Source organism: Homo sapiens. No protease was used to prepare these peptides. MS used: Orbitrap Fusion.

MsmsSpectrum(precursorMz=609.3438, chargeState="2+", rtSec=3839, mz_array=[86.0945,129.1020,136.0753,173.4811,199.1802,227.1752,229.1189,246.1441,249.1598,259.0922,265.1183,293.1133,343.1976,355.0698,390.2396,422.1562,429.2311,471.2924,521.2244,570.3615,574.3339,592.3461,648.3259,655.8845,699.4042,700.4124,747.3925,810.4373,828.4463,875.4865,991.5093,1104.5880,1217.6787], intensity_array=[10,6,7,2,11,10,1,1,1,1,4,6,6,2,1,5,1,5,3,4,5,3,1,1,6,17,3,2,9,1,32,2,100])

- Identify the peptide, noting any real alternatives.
  ILYEEVKPNL (secure, 99%)

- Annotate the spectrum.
  1217.6787 → prec
991.5093 → y8
199.1802 → a2
86.0945 → imm(L/I)
227.1752 → b2
828.4463 → y7
136.0753 → imm(Y)
343.1976 → y3
293.1133 → int(YE)
699.4042 → y6
422.1562 → int(YEE)
471.2924 → y4
570.3615 → y5
265.1183 → int(YE-CO)
521.2244 → int(YEEV)
747.3925 → b6
810.4373 → y7-H2O
1104.5880 → y9
390.2396 → b3
875.4865 → b7
648.3259 → b5
229.1189 → y2-NH3
259.0922 → int(EE)
246.1441 → y2

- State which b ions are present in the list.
  b2, b3, b5, b6 and b7.

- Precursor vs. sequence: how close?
  The calculated value is m/z 609.3424, and the resulting error is +2.2 ppm.

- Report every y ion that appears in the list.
  y2, y3, y4, y5, y6, y7, y8 and y9.